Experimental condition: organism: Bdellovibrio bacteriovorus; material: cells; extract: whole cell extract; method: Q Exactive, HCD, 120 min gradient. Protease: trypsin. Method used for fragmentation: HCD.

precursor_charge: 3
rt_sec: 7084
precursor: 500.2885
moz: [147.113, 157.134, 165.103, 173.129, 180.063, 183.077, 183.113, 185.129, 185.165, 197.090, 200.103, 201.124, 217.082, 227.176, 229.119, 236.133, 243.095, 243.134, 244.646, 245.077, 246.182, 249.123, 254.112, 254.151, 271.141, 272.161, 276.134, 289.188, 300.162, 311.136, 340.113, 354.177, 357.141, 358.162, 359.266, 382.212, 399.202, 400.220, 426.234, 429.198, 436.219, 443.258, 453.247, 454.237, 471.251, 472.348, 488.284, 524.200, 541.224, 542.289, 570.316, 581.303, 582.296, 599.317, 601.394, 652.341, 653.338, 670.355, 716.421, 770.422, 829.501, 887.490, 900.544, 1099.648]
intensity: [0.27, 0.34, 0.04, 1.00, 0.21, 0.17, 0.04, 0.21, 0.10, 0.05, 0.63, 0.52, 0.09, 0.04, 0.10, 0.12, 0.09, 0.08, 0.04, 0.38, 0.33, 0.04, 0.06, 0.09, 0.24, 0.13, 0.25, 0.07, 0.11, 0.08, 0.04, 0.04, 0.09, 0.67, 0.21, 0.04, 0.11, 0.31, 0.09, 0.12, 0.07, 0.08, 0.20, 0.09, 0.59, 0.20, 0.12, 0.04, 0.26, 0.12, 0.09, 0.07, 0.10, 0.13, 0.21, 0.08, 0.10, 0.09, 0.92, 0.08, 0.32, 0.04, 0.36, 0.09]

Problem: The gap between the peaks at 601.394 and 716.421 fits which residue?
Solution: Here the gap is 115.027, a match for aspartate (D) with its residue mass of 115.027.

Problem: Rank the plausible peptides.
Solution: {"TVAQAQALDELLVK": 0.99}

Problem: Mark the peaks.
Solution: 147.113 y1 | 246.182 y2 | 359.266 y3 | 472.348 y4 | 601.394 y5 | 716.421 y6 | 829.501 y7 | 900.544 y8 | 1099.648 y10 | 201.124 b2 | 272.161 b3 | 400.220 b4 | 599.317 b6 | 670.355 b7 | 183.113 b2-18 | 254.151 b3-18 | 382.212 b4-18 | 453.247 b5-18 | 581.303 b6-18 | 582.296 b6-17 | 652.341 b7-18 | 173.129 a2 | 157.134 internal AL-28 | 185.129 internal AL | 200.103 internal AQ | 217.082 internal DE-28 | 227.176 internal LL | 229.119 internal LD | 243.134 internal EL | 245.077 internal DE | 271.141 internal AQA | 358.162 internal LDE | 399.202 internal AQAQ | 429.198 internal ALDE